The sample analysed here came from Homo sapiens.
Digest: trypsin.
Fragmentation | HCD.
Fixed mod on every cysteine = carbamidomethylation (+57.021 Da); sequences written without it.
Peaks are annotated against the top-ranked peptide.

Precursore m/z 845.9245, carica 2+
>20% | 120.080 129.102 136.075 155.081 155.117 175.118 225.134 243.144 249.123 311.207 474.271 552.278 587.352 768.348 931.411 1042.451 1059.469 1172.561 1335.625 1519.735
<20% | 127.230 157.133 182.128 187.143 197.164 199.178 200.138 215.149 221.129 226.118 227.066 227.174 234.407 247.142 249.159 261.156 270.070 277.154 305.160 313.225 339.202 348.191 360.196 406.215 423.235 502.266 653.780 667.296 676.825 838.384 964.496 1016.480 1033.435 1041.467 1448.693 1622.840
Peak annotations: 175.12 y1, 423.24 y3, 552.28 y4, 667.30 y5, 768.35 y6, 931.41 y7, 1059.47 y8, 1172.56 y9, 1335.63 y10, 1448.69 y11, 1519.74 y12, 243.14 b2, 305.16 y2-NH3, 1041.47 y8-H2O, 1042.45 y8-NH3, 225.13 b2-H2O, 226.12 b2-NH3, 339.20 b3-NH3, 502.27 b4-NH3, 676.83 b11-NH3++, 215.15 a2, 221.13 internal TF-CO, 249.12 internal TF, 249.16 internal LY-CO, 277.15 internal LY, 348.19 internal ALY, 120.08 immonium F, 136.08 immonium Y
Top hit: (carb)-KALYLQYTDETFR (confidence 99%)
Modified residues: carbamylation on the N-terminus; Monoisotopic mass: 1689.8362 Da; Observed mass: 1689.834 Da